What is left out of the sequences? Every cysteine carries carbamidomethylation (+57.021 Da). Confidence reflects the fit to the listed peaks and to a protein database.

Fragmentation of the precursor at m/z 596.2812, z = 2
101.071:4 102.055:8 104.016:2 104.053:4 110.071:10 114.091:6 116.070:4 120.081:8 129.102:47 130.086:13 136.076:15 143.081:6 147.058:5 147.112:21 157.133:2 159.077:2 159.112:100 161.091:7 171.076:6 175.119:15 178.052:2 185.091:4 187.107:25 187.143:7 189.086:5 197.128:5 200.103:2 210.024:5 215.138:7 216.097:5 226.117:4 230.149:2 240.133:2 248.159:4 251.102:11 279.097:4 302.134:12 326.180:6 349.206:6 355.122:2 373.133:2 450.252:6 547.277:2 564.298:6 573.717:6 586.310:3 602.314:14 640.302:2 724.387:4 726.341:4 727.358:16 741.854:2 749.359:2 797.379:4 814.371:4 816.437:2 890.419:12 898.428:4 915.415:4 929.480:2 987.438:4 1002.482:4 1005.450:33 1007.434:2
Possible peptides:
* SVDYYNTTTK: 99%
Molecular formula: C52H78N12O20; Error: +1.9 ppm; Backbone bonds with an ion: 8 of 9; Source protein: A-kinase anchor protein 3 (AKAP3, O75969); Organism: Homo sapiens; Stretches of unproven order: S1-V2
Ions assigned:
147.112: y1
248.159: y2
349.206: y3
450.252: y4
564.298: y5
727.358: y6
890.419: y7
1005.450: y8
187.107: b2
302.134: b3
129.102: y1-H2O
130.086: y1-NH3
230.149: y2-H2O
547.277: y5-NH3
987.438: y8-H2O
159.112: a2
216.097: internal-NT
251.102: internal-DY-CO
279.097: internal-DY
136.076: Y immonium

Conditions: The sample derives from Homo sapiens. Sample conditions: material: ejaculated spermatozoa. Fragmentation technique: HCD.